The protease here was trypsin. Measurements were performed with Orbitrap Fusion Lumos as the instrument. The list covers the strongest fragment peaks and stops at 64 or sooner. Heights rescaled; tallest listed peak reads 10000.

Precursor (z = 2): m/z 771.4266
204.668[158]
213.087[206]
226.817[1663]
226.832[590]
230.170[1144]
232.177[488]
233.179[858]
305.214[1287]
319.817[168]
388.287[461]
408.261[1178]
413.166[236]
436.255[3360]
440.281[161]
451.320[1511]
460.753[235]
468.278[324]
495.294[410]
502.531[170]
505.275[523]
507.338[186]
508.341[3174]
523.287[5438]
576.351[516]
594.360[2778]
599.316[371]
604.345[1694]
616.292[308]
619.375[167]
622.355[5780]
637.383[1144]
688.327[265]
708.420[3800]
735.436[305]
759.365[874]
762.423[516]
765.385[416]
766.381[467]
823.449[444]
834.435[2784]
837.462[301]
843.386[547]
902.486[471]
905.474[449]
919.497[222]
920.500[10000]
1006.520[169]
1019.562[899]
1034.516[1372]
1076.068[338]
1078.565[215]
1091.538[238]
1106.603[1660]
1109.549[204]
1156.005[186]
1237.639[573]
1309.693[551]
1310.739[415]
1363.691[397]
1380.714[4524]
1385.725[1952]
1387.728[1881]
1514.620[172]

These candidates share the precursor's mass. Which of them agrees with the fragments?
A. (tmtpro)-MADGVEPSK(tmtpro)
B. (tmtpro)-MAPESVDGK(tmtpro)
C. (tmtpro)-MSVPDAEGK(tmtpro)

Option C.

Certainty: high, 99%
Labelled peaks: 213.087 PD internal | 305.214 tag ion | 408.261 a1 | 413.166 PDAE internal | 436.255 b1 | 451.320 y1 | 460.753 y6^2+ | 495.294 a2 | 505.275 b2-H2O | 508.341 y2 | 523.287 b2 | 594.360 a3 | 604.345 b3-H2O | 619.375 y3-H2O | 622.355 b3 | 637.383 y3 | 708.420 y4 | 762.423 prec-H2O^2+ | 823.449 y5 | 834.435 b5 | 902.486 y6-H2O | 905.474 b6 | 920.500 y6 | 1006.520 a7 | 1019.562 y7 | 1034.516 b7 | 1091.538 b8 | 1106.603 y8